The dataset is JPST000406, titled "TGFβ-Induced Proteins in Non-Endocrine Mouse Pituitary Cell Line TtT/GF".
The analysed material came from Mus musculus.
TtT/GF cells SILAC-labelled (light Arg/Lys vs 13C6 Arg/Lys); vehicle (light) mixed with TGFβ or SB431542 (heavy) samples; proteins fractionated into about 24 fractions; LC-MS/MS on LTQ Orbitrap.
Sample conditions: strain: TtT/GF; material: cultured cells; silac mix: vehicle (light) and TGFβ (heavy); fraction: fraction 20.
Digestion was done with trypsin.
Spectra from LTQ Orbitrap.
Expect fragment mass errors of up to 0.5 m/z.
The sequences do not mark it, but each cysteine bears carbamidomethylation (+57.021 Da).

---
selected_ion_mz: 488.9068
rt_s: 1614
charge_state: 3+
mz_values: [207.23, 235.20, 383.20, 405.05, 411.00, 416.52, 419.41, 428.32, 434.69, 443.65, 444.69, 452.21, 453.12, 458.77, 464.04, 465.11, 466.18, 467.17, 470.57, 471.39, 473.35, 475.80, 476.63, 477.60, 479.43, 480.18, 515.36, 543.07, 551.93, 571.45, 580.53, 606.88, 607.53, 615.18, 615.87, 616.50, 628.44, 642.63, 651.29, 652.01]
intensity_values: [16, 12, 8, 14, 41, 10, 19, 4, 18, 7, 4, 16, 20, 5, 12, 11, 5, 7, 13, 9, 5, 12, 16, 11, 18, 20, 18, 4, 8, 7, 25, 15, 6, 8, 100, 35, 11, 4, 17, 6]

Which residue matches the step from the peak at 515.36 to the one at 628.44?
A difference of 113.08 is observed; it matches leucine or isoleucine (L/I), residue mass 113.08.

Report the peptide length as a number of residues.
Peptide length = 13 residues.

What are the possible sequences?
{"YAAGHTVHLSSCR(+6)": 0.99}

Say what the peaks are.
207.23 -> a(2)+; 235.20 -> b(2)+; 383.20 -> y(6)++; 411.00 -> y(11)+++; 419.41 -> b(8)++; 428.32 -> y(3)+; 475.80 -> b(9)++; 515.36 -> y(4)+; 551.93 -> y(9)++; 571.45 -> y(10)-H2O++; 580.53 -> y(10)++; 615.87 -> y(11)++; 628.44 -> y(5)+; 651.29 -> y(12)++